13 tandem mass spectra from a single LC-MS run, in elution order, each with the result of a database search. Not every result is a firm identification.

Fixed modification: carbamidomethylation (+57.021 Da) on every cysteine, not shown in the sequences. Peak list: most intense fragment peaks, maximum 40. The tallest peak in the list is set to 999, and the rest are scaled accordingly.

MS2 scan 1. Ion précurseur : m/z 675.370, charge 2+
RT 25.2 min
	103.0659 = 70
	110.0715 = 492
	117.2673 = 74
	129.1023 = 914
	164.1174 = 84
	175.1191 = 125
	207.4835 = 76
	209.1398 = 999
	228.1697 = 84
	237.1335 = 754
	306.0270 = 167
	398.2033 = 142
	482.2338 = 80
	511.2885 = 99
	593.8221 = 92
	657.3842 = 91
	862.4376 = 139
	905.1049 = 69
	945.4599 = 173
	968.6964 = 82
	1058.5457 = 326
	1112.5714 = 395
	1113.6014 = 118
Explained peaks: no assignments
Top hit: no confident match

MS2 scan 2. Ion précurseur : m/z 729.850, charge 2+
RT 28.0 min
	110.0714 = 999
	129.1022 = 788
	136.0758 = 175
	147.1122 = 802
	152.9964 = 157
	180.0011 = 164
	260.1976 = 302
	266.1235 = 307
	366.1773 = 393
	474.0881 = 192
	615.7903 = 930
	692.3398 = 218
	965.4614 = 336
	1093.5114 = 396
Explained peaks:
immonium H	110.0714
y1-H2O	129.1022
y1	147.1122
y2	260.1976
int(HQ)	266.1235
b3	366.1773
y10(2+)	615.7903
y6	692.3398
y8	965.4614
y9	1093.5114
Top hit: VEHQCLSSEELK - 0.99

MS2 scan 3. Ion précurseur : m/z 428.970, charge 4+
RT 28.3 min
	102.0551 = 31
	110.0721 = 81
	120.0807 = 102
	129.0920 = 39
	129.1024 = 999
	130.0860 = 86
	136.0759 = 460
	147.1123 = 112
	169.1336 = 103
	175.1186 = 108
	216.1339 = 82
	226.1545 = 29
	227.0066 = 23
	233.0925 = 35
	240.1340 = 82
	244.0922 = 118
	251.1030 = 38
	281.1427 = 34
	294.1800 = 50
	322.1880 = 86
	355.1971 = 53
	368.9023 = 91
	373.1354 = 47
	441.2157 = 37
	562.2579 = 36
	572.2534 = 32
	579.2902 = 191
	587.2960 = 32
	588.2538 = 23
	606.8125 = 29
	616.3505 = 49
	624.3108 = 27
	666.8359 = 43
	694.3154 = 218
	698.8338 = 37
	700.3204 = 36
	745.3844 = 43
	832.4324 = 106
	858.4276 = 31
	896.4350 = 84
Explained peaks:
immonium E	102.0551
immonium H	110.0721
immonium F	120.0807
immonium Y	136.0759
y1	175.1186
b2	216.1339
y2	322.1880
int(ENE)	373.1354
b9(2+)	579.2902
y6-NH3	858.4276
Top hit: KSHENEIRYHPFR - 0.50

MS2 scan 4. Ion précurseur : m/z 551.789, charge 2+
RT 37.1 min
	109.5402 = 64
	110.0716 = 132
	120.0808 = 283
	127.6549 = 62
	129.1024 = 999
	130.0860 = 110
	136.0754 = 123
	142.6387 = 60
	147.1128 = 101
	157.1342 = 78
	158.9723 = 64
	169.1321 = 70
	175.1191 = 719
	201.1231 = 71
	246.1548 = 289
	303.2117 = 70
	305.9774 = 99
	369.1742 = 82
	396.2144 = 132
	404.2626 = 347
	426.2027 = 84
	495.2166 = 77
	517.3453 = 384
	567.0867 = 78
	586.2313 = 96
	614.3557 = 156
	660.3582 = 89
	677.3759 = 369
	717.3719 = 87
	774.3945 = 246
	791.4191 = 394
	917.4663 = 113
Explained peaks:
y1	175.1191
int(SL)	201.1231
y2	303.2117
y6(2+)	396.2144
y3	404.2626
b4	426.2027
y4	517.3453
b5	586.2313
y5-NH3	660.3582
y5	677.3759
y6-NH3	774.3945
y6	791.4191
Top hit: [Gln->pyro-Glu]-QSLNCLTKR - 0.99

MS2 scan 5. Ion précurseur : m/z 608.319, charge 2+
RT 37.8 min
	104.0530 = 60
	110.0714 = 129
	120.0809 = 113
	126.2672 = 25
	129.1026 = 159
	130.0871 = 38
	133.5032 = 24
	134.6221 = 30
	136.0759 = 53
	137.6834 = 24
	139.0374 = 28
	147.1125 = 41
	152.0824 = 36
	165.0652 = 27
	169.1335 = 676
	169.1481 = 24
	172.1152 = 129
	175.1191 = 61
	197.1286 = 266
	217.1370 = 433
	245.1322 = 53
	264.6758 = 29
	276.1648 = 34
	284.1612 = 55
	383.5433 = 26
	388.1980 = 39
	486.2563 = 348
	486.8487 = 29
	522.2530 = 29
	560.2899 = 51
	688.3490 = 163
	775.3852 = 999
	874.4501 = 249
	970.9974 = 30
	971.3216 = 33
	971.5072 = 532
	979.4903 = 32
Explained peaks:
immonium M	104.0530
immonium H	110.0714
immonium F	120.0809
int(PV-CO)	169.1335
y1	175.1191
int(PV)	197.1286
a2	217.1370
b2	245.1322
y2	276.1648
int(PVS)	284.1612
y7(2+)	388.1980
y9(2+)	486.2563
y4	560.2899
y6	688.3490
y7	775.3852
y8	874.4501
y9	971.5072
Top hit: MLPVSGAFHTR - 0.99

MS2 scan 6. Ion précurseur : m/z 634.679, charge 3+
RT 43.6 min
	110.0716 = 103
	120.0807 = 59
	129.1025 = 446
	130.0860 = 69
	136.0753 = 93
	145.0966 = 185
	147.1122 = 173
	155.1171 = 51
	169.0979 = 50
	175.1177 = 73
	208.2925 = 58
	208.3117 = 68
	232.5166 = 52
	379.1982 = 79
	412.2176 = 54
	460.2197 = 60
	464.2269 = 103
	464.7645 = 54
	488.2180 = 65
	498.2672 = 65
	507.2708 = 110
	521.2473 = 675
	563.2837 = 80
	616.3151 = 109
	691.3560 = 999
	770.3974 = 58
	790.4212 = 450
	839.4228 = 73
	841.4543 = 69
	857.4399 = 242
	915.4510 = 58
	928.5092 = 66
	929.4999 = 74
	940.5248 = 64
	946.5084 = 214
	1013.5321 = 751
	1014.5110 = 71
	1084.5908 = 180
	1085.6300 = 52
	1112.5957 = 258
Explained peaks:
a2	145.0966
y1	175.1177
y4	464.2269
b11-H2O(2+)	498.2672
b11(2+)	507.2708
y5	521.2473
y6-H2O	616.3151
y7	691.3560
y8	790.4212
b9-H2O	839.4228
b9	857.4399
y10-H2O	928.5092
y10	946.5084
b11	1013.5321
b12	1112.5957
Top hit: TASARPVSSVGVVGLGTMGR - 0.90

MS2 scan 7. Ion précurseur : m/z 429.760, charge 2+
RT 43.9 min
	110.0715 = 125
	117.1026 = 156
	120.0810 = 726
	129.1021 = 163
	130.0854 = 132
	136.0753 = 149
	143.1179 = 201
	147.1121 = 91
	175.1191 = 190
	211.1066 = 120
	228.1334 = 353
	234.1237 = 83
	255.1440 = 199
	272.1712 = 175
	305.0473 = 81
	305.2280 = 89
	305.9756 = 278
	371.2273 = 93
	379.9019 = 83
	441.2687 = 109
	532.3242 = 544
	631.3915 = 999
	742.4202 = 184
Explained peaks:
immonium F	120.0810
y1	175.1191
b2-NH3	211.1066
b2	228.1334
y2-NH3	255.1440
y2	272.1712
y4	532.3242
y5	631.3915
y6-NH3	742.4202
Top hit: VQVFLPR - 0.75

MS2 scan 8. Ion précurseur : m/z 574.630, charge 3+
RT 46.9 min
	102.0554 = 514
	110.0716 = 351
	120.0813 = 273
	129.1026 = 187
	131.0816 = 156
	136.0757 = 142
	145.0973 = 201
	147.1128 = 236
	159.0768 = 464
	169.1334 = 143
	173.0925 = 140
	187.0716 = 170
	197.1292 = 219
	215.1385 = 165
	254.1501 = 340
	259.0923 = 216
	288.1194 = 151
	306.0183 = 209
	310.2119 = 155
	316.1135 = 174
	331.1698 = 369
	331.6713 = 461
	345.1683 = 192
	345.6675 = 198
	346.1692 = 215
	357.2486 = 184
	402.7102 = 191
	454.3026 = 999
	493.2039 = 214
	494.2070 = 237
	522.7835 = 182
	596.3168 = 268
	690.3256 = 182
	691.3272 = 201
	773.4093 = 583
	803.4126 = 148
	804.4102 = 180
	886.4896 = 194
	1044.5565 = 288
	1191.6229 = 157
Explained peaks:
immonium E	102.0554
immonium F	120.0813
y1-H2O	129.1026
a2	131.0816
y1	147.1128
b2	159.0768
b3	288.1194
int(GEE)	316.1135
int(GMR)	345.1683
y10(2+)	522.7835
y11(2+)	596.3168
y7	773.4093
y8	886.4896
y10	1044.5565
y11	1191.6229
Top hit: TGEEIFGTIGMRPNAK via the M+1 peak - 0.90

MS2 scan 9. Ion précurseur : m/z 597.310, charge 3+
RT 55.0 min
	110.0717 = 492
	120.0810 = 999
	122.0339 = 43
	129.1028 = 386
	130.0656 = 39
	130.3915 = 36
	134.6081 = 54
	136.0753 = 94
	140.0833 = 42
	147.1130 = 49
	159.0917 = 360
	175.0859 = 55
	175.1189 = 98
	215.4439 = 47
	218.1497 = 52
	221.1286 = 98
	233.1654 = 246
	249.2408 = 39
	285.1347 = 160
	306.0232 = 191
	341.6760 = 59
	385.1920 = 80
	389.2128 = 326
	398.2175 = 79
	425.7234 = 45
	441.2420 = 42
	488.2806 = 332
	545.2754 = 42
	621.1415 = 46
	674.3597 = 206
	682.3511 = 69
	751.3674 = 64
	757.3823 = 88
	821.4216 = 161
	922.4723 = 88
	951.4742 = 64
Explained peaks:
immonium H	110.0717
immonium F	120.0810
y1-H2O	129.1028
y1	147.1130
immonium W	159.0917
y2	218.1497
a2	233.1654
int(HF)	285.1347
b5(2+)	341.6760
b6(2+)	385.1920
y4	389.2128
b3	398.2175
b7-H2O(2+)	425.7234
y5	488.2806
y6	674.3597
b5	682.3511
b6-H2O	751.3674
y7	821.4216
y8	922.4723
b8-H2O	951.4742
Top hit: FLHFHSVTFWVGNAK - 0.99

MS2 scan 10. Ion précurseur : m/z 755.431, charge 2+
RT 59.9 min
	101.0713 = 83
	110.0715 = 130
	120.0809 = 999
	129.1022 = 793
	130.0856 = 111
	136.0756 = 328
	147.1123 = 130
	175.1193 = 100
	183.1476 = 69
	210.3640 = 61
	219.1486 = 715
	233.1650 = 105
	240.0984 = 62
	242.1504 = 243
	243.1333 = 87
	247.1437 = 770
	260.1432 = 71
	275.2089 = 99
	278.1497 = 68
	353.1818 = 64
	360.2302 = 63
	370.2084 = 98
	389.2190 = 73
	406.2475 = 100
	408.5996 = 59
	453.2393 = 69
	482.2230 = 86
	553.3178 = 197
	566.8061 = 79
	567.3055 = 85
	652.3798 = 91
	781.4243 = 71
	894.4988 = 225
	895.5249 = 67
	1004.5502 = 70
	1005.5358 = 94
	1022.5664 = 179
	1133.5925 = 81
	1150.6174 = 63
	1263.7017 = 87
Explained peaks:
immonium Q	101.0713
immonium F	120.0809
y1-H2O	129.1022
y1-NH3	130.0856
y1	147.1123
a2	219.1486
int(LQ)	242.1504
int(LE)	243.1333
b2	247.1437
int(MK)	260.1432
y2	275.2089
b3	360.2302
int(LQQ)	370.2084
y3-NH3	389.2190
y3	406.2475
y4	553.3178
y9-H2O(2+)	566.8061
y9-NH3(2+)	567.3055
y5	652.3798
y6	781.4243
y7	894.4988
y8-H2O	1004.5502
y8-NH3	1005.5358
y8	1022.5664
y9-NH3	1133.5925
y9	1150.6174
y10	1263.7017
Top hit: VFLQQLEVFMKK - 0.99

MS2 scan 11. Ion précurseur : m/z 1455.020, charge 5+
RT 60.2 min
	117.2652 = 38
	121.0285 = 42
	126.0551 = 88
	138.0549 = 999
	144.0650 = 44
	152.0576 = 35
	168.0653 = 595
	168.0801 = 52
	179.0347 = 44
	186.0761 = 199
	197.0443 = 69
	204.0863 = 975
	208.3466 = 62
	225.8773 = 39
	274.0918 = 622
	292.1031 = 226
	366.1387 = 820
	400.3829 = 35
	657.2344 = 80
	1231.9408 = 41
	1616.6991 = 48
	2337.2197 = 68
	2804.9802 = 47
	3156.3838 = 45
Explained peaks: no assignments
Top hit: no peptide assigned

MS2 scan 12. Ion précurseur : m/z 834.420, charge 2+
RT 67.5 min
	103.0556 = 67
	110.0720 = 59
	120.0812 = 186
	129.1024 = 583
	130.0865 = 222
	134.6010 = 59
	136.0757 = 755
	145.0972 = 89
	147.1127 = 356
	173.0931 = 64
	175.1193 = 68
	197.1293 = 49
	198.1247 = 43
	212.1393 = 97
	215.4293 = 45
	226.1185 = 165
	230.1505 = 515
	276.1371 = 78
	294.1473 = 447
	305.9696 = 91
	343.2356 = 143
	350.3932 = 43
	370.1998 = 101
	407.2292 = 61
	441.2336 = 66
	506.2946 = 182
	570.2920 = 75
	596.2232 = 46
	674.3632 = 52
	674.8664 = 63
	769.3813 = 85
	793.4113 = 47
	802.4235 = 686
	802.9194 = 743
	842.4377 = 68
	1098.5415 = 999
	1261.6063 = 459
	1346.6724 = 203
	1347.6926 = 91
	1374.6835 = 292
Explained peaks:
immonium F	120.0812
y1-H2O	129.1024
y1-NH3	130.0865
immonium Y	136.0757
y1	147.1127
y2-CH4SO	230.1505
y2-H2O	276.1371
y2	294.1473
y3-CH4SO	343.2356
y3	407.2292
y8(2+)	506.2946
y4	570.2920
b9	1098.5415
b10	1261.6063
b11	1374.6835
Top hit: CFVSYVRSVYLM[Oxidation]K - 0.90

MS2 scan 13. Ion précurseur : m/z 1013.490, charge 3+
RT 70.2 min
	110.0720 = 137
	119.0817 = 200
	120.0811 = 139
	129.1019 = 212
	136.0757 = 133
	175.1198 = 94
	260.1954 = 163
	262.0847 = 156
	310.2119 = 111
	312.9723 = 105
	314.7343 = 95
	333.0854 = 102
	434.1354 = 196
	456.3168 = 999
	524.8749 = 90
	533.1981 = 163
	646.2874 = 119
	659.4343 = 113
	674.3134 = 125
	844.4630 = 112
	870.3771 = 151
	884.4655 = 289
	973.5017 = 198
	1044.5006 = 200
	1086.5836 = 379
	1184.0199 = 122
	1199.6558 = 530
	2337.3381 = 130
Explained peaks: no assignments
Top hit: none found

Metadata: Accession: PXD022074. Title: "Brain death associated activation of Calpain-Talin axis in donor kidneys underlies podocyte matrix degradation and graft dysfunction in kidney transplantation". The sample was prepared from Homo sapiens. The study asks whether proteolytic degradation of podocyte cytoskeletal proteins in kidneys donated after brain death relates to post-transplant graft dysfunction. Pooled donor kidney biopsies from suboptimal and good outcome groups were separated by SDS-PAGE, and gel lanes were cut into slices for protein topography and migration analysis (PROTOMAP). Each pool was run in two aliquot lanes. Proteolysis: trypsin. Run on Q Exactive HF.